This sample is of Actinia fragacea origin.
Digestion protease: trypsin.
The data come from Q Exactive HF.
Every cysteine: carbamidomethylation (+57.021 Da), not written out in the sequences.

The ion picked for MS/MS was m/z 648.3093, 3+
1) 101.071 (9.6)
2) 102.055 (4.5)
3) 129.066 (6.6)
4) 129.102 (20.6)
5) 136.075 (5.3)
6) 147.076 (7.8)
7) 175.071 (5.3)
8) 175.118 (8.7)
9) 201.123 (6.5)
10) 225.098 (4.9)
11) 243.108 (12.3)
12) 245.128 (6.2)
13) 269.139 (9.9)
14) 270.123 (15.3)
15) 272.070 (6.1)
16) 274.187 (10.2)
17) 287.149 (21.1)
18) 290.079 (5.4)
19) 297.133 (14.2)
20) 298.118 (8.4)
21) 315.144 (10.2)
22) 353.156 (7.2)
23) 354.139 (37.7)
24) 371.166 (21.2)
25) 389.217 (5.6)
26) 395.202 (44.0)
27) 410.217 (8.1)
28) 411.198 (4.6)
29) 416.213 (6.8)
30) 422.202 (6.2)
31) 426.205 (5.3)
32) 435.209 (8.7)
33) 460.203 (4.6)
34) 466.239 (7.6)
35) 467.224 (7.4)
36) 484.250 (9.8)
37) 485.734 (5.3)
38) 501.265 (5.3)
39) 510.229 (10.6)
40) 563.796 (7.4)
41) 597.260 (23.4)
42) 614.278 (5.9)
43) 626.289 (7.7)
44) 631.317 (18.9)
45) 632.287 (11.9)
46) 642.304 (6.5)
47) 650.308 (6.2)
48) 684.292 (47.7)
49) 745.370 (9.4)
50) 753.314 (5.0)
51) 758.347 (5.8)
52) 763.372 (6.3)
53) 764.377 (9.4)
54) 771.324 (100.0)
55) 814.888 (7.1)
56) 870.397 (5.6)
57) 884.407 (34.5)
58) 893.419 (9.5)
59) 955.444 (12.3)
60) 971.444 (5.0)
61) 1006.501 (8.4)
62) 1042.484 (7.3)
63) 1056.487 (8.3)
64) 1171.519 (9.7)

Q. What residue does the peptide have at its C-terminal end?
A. Residue: arginine (R).

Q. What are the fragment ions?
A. 175.118 y1, 395.202 y3, 510.229 y4, 597.260 y5, 684.292 y6, 771.324 y7, 884.407 y8, 955.444 y9, 1056.487 y10, 1171.519 y11, 650.308 y12^2+, 758.347 y14^2+, 814.888 y15^2+, 315.144 b2, 753.314 y7-18, 297.133 b2-18, 298.118 b2-17, 410.217 b3-18, 411.198 b3-17, 626.289 b5-18, 870.397 b7-17, 435.209 b7-18^2+, 971.444 b8-17, 485.734 b8-18^2+, 1042.484 b9-17, 101.071 a1, 287.149 a2, 642.304 p-18^3+, 147.076 int(SS-28), 175.071 int(SS), 201.123 int(IS), 416.213 int(KDTA), 460.203 int(SEKD), 102.055 immonium E, 136.075 immonium Y

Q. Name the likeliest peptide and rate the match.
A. QWISEKDTALSSSDYGR
Match probability: 99%

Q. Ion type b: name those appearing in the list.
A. b2.

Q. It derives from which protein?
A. Spectrin alpha chain, non-erythrocytic 1-like (LOC116308157, A0A6P8J9G7, Actinia tenebrosa), residues 1194 to 1210.